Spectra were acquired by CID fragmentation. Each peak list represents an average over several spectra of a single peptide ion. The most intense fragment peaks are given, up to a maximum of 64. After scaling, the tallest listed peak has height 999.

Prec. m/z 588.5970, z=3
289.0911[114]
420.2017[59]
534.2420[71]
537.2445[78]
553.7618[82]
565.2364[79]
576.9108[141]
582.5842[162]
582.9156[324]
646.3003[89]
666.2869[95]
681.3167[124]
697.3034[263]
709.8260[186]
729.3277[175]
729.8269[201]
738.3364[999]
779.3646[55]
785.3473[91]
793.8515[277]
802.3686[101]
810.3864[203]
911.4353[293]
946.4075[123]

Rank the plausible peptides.
#1 C[Carbamidomethyl]QGGANAGHTIYNSEGK - almost certain

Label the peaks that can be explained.
289.0911 b2+, 420.2017 y4+, 534.2420 y5+, 582.5842 precursor-H2O+++, 582.9156 precursor-NH3+++, 681.3167 y13++, 697.3034 y6+, 709.8260 y14++, 729.3277 y15-H2O++, 729.8269 y15-NH3++, 738.3364 y15++, 793.8515 y16-NH3++, 802.3686 y16++, 810.3864 y7+, 911.4353 y8+

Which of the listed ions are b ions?
b2.

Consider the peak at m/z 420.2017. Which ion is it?
Ion y4+ is the peak at m/z 420.2017: the last 4 residues (SEGK), charge 1+.

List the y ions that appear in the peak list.
y4, y5, y6, y7, y8, y13, y14, y15 and y16.

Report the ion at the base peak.
The peak at m/z 738.3364 comes from y15++, that is, the last 15 residues (GGANAGHTIYNSEGK), charge 2+.